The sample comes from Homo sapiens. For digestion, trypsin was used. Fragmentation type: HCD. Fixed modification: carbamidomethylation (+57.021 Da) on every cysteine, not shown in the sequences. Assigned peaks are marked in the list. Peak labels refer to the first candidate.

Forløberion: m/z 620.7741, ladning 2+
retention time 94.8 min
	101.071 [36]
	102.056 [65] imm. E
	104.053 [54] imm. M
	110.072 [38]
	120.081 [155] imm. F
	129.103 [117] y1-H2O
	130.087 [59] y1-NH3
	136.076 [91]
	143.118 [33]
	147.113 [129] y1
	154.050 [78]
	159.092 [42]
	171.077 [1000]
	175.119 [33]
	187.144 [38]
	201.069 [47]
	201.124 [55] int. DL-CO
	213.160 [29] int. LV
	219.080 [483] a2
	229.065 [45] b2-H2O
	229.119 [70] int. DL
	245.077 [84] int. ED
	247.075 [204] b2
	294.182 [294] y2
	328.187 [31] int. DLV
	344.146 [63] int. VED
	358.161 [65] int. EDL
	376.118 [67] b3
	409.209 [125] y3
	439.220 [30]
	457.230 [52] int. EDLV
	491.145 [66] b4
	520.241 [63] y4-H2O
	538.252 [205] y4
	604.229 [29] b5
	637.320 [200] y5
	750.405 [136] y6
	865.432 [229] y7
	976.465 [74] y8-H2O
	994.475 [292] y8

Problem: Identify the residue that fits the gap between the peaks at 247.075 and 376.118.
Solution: The two peaks differ by 129.043; this matches glutamate (E), residue mass 129.043.

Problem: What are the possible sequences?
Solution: {"N[Deamidated]MEDLVEDFK": "99%"}

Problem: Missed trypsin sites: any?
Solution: It has none.

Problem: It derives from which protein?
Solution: Keratin, type II cytoskeletal 3 (KRT3, P12035), residues 278 to 287.

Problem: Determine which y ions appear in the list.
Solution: y1, y2, y3, y4, y5, y6, y7 and y8.

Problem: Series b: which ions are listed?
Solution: b2, b3, b4 and b5.